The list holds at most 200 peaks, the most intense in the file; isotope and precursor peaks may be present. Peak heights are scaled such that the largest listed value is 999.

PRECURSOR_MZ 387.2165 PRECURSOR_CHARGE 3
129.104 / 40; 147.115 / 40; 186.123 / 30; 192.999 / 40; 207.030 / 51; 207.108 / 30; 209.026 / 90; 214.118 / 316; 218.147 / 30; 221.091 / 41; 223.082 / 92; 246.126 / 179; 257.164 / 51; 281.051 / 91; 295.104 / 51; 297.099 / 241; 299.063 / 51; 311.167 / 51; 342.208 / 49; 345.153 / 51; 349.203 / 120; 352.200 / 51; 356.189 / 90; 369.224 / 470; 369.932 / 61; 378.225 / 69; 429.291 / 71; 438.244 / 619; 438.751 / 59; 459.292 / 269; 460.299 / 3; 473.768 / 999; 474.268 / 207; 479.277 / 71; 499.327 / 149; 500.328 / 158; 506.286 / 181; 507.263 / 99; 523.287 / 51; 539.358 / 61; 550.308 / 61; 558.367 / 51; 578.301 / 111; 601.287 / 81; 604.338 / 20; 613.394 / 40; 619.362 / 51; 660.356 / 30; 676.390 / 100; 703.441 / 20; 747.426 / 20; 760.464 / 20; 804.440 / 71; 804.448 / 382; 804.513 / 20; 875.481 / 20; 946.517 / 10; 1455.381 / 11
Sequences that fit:
- GGVAAGAGLHPPR - almost certain, 99%
Elemental formula: C50H82N18O14
Precursor error: +1.6 ppm
Organism: Sus scrofa
Observed mass: 1158.628 Da
Order not shown by the fragments: P11-R13
Annotated peaks:
473.768 y10++
438.244 y9++
369.224 y3
804.448 y8
214.118 b3
474.268 y10++ 13C
506.286 y4
349.203 y11+++
676.390 y6
356.189 b5
619.362 y5
352.200 y3-NH3
186.123 a3
747.426 y7
875.481 y9
946.517 y10

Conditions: The sample material stems from Sus scrofa domesticus. Conditions of this sample: material: spermatozoa. Proteolysis: trypsin. The peptides were measured on TripleTOF 5600.